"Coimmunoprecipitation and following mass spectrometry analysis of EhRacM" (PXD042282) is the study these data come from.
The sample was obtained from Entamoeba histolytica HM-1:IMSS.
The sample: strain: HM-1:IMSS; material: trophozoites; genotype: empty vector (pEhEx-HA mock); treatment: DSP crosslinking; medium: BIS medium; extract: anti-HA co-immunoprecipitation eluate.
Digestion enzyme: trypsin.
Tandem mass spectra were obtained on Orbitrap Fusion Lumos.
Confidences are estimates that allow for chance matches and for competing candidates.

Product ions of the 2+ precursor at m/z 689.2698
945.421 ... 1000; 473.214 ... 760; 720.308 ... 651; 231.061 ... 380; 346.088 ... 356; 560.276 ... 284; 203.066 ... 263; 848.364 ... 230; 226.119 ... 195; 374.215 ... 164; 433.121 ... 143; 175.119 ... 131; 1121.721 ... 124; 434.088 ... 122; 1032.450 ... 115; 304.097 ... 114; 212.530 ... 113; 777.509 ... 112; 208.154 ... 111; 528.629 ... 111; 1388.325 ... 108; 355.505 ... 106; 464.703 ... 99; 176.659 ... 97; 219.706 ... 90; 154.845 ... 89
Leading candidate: DDDSPQC(cam)GEQAR (prob. 0.99)
Modified residues: carbamidomethylation on C7; Formula: C51H80N18O25S; Calculated mass: 1376.5263 Da; Precursor mass error: -0.9 ppm; Share of listed intensity explained: 79%; Bond coverage: 8 of 11; Taxon: Entamoeba histolytica; Order not fixed by the main ion series: G8-E9, Q10-A11
Annotation: 175.12: y1 | 203.07: a2 | 226.12: internal PQ | 231.06: b2 | 346.09: b3 | 374.22: y3 | 433.12: b4 | 464.70: y8-NH3^2 | 473.21: y8^2 | 560.28: y5 | 720.31: y6 | 848.36: y7 | 945.42: y8 | 1032.45: y9